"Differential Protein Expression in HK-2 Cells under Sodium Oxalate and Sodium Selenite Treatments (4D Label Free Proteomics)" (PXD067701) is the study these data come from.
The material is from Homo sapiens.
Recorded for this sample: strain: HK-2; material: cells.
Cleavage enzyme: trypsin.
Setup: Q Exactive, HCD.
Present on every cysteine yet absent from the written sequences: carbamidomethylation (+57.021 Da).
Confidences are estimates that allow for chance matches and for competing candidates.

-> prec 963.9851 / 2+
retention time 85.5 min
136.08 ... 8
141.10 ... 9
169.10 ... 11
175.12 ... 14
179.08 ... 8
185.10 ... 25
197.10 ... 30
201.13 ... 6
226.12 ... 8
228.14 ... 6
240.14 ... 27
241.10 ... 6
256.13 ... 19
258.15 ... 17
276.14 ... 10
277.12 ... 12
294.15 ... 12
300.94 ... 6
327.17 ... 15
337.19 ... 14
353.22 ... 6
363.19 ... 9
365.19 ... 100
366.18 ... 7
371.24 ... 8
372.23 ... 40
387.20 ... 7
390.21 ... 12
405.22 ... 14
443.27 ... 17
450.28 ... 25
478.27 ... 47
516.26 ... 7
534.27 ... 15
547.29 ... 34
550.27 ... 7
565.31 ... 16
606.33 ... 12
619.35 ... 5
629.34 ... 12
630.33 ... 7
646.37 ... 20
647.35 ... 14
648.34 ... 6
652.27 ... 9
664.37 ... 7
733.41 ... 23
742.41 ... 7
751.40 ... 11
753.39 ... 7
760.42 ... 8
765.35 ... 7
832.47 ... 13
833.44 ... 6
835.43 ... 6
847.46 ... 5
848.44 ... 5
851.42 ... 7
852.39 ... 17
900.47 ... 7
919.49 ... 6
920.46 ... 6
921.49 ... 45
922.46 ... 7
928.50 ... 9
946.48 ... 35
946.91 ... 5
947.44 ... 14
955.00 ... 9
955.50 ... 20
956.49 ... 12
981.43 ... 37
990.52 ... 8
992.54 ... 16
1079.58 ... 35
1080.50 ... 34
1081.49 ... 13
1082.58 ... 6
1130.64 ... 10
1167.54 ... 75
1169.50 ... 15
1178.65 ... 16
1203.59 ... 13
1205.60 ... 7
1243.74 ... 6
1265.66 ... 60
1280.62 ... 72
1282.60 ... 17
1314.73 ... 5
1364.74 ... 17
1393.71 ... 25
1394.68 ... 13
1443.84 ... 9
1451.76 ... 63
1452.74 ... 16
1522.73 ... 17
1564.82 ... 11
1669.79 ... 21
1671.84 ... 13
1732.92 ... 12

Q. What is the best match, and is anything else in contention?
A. EKFEILSVESLCEGMR
Confidence in the match: confident, 99%

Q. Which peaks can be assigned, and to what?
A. y1 175.12, b2-18 240.14, b2 258.15, y3 363.19, b3-18 387.20, int FEI 390.21, b3 405.22, b4-18 516.26, b4 534.27, a5 619.35, b5-18 629.34, b5 647.35, y5 652.27, b6-18 742.41, b6 760.42, y6 765.35, b7 847.46, y7 852.39, y8 981.43, y9 1080.50, y10 1167.54, y11 1280.62, y12 1393.71, y13 1522.73, y14 1669.79

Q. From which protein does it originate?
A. Protein RRP5 homolog (PDCD11, Q14690), residues 70 to 85.

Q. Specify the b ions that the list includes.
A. b2, b3, b4, b5, b6 and b7.